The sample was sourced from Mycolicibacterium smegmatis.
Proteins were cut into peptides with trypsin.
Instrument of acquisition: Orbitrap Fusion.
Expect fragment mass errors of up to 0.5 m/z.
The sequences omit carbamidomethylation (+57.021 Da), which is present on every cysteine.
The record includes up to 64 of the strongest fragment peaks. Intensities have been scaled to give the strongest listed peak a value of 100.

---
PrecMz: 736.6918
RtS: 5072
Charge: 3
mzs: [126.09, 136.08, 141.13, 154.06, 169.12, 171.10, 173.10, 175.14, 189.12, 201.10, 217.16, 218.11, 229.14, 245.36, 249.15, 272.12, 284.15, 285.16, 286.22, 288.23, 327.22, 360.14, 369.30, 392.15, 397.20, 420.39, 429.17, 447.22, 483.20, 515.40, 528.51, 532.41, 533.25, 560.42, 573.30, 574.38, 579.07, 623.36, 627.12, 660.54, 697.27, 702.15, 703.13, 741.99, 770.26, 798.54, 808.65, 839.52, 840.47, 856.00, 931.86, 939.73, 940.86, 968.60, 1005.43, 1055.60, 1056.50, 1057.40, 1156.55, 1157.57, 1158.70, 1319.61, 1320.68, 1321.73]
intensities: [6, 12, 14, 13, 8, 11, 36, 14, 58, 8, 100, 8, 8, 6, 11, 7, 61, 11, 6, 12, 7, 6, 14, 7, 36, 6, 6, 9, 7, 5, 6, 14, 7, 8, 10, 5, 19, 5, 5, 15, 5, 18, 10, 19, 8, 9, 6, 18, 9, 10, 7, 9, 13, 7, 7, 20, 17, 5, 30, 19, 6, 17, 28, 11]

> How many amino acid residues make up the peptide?
Length: 18 residues.

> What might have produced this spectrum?
- SEIPADLYYTSEHEWVLR | 99%

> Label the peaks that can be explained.
| m/z | ion |
|---|---|
| 136.08 | Imm-Y |
| 175.14 | y1 |
| 189.12 | a2 |
| 217.16 | b2 |
| 288.23 | y2 |
| 369.30 | y3-H2O |
| 420.39 | y6 2+ |
| 528.51 | y8 2+ |
| 573.30 | y4 |
| 579.07 | y9 2+ |
| 627.12 | y15 3+ |
| 660.54 | y10 2+ |
| 741.99 | y11 2+ |
| 798.54 | y12 2+ |
| 839.52 | y6 |
| 840.47 | y6 isotope |
| 856.00 | y13 2+ |
| 968.60 | y7 |
| 1055.60 | y8 |
| 1056.50 | y8 isotope |
| 1156.55 | y9 |
| 1157.57 | y9 isotope |
| 1319.61 | y10 |